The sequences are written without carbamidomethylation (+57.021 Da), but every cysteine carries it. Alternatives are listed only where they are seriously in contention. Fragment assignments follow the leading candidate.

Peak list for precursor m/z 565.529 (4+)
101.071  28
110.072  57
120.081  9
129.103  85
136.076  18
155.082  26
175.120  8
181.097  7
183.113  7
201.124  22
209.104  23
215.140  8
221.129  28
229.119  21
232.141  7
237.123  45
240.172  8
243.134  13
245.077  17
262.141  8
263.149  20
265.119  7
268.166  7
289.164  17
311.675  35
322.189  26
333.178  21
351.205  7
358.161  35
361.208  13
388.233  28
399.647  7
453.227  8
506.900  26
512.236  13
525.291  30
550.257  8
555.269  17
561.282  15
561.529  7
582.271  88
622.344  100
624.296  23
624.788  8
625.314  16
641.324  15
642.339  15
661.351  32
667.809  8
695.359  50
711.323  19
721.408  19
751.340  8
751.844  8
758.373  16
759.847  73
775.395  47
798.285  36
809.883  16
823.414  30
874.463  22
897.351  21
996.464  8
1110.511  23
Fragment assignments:
  175.120 y1 +R
  289.164 y2 +N
  388.233 y3 +V
  525.291 y4 +H
  263.149 y4^2
  622.344 y5 +P
  311.675 y5^2
  721.408 y6 +V
  361.208 y6^2
  996.464 y8 +CD
  1110.511 y9 +N
  624.296 y10^2 +H
  667.809 y11^2 +S
  711.323 y12^2 +S
  759.847 y13^2 +P
  506.900 y13^3
  642.339 b5
  751.340 y13-NH3^2
  268.166 b2-NH3
  512.236 b4-NH3
  625.314 b5-NH3
  561.282 precursor-NH3^4
  358.161 int LED
  110.072 immonium H
  561.529 precursor-NH3^4 M+1
  751.844 y13-NH3^2 M+1
Leading candidate: (+43.01)-KLEDIVPSSHNCDVPHVNR [0.60]
Neutral mass: 2258.087 Da

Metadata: Cleavage enzyme: trypsin. Which instrument? Q Exactive.